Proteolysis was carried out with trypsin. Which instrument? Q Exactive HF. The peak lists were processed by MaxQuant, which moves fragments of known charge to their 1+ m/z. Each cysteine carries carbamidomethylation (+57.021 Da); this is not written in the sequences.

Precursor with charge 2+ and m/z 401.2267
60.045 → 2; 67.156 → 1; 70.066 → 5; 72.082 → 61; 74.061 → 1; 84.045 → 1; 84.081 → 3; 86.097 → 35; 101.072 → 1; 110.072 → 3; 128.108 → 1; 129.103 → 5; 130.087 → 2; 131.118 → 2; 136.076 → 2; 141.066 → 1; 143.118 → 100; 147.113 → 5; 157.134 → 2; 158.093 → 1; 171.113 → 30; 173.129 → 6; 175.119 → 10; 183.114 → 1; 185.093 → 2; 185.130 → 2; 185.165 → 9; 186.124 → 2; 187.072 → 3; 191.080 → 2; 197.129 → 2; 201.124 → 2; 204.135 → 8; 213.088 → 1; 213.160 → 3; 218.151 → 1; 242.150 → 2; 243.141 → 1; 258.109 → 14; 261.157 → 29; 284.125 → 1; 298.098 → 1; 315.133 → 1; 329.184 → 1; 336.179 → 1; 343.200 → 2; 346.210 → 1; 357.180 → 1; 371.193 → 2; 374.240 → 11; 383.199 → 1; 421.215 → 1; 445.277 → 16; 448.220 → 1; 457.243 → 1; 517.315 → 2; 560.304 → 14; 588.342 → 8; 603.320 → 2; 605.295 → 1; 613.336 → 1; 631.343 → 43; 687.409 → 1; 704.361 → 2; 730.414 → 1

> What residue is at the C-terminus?
Lysine (K)

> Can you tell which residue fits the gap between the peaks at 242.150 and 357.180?
The spacing of 115.030 matches aspartate (D), whose residue mass is 115.027.

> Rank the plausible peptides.
AVADALGGK (near certain, 99%)

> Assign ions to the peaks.
72.082 = imm V | 84.081 = imm K-NH3 | 86.097 = imm L/I | 129.103 = y1-H2O | 130.087 = y1-NH3 | 143.118 = a2 | 147.113 = y1 | 157.134 = int. AL-CO | 171.113 = b2 | 185.130 = int. AL | 186.124 = y2-H2O | 187.072 = int. AD | 204.135 = y2 | 242.150 = b3 | 258.109 = int. ADA | 261.157 = y3 | 329.184 = a4 | 357.180 = b4 | 371.193 = int. ADAL | 374.240 = y4 | 445.277 = y5 | 560.304 = y6 | 613.336 = y7-H2O | 631.343 = y7 | 730.414 = y8

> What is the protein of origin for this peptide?
ATP-binding protein (SRIMR7_13685, A0ABY3YYS5), residues 28 to 36.

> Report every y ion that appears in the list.
y1, y2, y3, y4, y5, y6, y7 and y8.

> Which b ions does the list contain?
b2, b3 and b4.

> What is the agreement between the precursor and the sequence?
The m/z should be 401.2269 in theory, so the error is -0.5 ppm.